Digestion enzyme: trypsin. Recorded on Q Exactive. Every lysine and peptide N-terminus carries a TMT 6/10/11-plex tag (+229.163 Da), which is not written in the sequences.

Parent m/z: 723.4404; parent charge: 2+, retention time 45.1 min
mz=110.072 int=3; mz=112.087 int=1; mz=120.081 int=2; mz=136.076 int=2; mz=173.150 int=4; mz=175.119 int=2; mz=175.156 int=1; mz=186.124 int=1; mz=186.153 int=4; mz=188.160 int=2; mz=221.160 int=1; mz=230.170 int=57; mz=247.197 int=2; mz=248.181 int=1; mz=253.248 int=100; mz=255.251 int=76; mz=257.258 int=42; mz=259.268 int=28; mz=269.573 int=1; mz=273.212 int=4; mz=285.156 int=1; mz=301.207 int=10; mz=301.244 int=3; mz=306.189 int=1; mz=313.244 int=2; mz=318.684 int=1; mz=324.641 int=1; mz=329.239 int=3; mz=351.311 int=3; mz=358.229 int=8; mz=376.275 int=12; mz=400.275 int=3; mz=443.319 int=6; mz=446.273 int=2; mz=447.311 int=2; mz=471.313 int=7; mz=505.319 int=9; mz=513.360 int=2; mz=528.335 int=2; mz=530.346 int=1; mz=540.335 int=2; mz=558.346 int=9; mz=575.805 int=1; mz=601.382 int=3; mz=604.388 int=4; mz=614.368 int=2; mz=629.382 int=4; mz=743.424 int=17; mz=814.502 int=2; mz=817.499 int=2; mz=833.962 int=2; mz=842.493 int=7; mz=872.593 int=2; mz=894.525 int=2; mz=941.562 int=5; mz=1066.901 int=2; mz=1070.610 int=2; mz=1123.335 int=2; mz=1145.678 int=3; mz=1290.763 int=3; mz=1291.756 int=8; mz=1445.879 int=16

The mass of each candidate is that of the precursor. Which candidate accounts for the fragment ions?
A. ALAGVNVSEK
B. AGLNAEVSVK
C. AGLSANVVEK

C - AGLSANVVEK. The b and y ion matches total 6 for A, 6 for B and 14 for C.

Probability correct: 0.99
Peak annotations: {"whole tag": 230.170, "a_1": 273.212, "internal ANV": 285.156, "b_1": 301.207, "b_2": 358.229, "y_1": 376.275, "a_3": 443.319, "b_3": 471.313, "y_2": 505.319, "a_4": 530.346, "b_4-H2O": 540.335, "b_4": 558.346, "y_3": 604.388, "b_5": 629.382, "b_6": 743.424, "a_7": 814.502, "y_5": 817.499, "b_7": 842.493, "b_8": 941.562, "b_9": 1070.610, "y_9": 1145.678, "prec": 1445.879}